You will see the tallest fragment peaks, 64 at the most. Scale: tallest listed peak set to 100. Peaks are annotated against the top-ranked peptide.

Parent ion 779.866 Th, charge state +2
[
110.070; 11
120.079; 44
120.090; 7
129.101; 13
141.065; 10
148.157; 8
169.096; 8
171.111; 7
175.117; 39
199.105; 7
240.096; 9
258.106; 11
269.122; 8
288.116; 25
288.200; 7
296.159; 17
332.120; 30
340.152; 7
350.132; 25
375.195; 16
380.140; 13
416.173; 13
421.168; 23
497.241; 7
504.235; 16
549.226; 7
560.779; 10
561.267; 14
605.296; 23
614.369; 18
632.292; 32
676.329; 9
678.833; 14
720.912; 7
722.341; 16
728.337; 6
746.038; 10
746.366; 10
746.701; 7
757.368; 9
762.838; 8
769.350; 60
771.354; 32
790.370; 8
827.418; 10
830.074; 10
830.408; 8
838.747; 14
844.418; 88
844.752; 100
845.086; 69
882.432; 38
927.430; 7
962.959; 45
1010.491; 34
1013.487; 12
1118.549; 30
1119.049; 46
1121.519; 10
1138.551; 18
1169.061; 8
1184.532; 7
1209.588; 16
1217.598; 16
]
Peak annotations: y1 (175.117) | y3 (375.195) | y4 (504.235) | y5 (632.292) | y6 (769.350) | y7 (882.432) | y8 (1010.491) | y9 (1138.551) | y10 (1209.588) | y10(2+) (605.296) | y11(2+) (678.833) | y12(2+) (722.341) | b3 (350.132) | b4 (421.168) | b5 (549.226) | b7 (790.370) | b8 (927.430) | b10 (1184.532) | y8-NH3(2+) (497.241) | y9-NH3 (1121.519) | y9-H2O(2+) (560.779) | y9-NH3(2+) (561.267) | b3-H2O (332.120) | parent-NH3(2+) (771.354) | internal-QE-H2O (240.096) | internal-QE (258.106) | H immonium (110.070) | F immonium (120.079)
Candidate sequences:
1. DSFAQQLHQEAER (high)
Modified residues: none | Molecular formula: C65H99N21O24 | Calculated monoisotopic mass: 1557.7172 Da | Share of listed intensity explained: 45% | From protein: Protein FAM83H (FAM83H, Q6ZRV2) | Protein positions: 795-807

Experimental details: The analysed material came from Homo sapiens. Conditions of this sample: strain: HaCaT; material: keratinocyte cell lysate; medium: DMEM with 10% fetal bovine serum. Proteolytic enzyme: trypsin. Recorded with HCD fragmentation (instrument: Orbitrap Fusion).